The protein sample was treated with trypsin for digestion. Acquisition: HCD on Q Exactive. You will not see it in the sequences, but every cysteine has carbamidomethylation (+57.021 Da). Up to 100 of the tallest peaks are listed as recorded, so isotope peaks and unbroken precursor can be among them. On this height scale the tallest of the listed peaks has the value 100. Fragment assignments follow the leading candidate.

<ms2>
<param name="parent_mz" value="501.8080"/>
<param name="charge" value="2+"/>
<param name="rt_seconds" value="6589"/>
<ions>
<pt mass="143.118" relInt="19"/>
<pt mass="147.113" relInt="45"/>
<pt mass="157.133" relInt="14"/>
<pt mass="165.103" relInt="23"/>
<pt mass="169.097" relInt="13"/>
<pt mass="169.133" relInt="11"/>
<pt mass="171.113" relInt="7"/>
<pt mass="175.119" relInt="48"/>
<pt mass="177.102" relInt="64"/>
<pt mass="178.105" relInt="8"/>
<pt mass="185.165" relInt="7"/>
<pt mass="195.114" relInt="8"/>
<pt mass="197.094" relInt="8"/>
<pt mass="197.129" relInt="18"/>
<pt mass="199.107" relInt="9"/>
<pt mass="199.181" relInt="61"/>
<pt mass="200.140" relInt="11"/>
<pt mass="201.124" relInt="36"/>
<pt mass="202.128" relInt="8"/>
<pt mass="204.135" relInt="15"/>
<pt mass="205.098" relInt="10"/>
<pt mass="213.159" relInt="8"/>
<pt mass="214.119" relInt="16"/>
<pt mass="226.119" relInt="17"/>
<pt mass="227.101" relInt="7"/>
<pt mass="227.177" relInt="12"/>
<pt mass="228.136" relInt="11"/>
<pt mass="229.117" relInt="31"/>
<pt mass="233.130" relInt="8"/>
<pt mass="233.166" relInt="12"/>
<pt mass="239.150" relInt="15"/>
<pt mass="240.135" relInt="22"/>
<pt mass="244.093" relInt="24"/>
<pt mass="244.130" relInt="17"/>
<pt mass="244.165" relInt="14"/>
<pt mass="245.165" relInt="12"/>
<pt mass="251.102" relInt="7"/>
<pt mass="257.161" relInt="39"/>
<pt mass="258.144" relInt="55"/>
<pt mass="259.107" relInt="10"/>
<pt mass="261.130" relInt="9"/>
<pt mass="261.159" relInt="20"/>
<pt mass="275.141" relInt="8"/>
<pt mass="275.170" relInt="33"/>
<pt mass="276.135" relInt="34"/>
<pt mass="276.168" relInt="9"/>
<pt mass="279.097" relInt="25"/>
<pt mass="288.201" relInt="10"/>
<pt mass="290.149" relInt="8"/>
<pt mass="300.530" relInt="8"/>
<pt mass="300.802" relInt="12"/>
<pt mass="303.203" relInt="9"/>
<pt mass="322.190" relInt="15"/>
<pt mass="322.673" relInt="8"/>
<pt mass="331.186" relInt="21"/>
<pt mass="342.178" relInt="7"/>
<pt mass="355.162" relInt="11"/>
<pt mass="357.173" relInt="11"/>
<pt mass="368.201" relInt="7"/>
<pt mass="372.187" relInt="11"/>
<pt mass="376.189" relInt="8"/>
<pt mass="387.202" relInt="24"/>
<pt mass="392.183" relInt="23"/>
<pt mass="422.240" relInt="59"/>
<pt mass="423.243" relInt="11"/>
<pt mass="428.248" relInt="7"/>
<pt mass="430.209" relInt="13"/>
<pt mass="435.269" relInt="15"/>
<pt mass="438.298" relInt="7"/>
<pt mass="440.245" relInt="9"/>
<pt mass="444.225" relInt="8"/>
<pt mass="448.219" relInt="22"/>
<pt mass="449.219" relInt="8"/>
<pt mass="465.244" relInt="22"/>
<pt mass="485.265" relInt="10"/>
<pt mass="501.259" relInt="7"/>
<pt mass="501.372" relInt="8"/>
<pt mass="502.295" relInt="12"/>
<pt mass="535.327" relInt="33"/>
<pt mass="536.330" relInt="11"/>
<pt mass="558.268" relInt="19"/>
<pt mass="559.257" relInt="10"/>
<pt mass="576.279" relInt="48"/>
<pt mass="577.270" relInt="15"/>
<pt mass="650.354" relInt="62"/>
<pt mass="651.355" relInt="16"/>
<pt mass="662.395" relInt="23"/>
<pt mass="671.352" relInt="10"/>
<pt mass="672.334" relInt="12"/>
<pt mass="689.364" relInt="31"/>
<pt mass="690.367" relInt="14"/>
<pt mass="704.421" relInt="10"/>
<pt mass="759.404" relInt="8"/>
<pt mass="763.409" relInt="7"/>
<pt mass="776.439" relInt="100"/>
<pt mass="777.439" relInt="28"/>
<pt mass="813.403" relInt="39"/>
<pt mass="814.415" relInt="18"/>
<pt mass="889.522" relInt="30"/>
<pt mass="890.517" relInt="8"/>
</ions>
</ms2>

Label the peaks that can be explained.
y1 (175.12), y2 (322.19), y3 (435.27), y5 (662.40), y6 (776.44), y7 (889.52), b2 (227.18), y6-NH3 (759.40), a2 (199.18), y6 isotope (777.44)

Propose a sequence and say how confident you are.
ILNNLLFR
Estimated confidence: 98%

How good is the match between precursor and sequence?
Error in ppm: -0.8 (calculated m/z 501.8084).

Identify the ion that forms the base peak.
The identity of the m/z 776.439 peak is y6: the last 6 residues (NNLLFR), charge 1+.

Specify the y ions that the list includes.
y1, y2, y3, y5, y6 and y7.

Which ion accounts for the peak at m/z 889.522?
The peak at m/z 889.522 belongs to y7, i.e. the last 7 residues (LNNLLFR), charge 1+.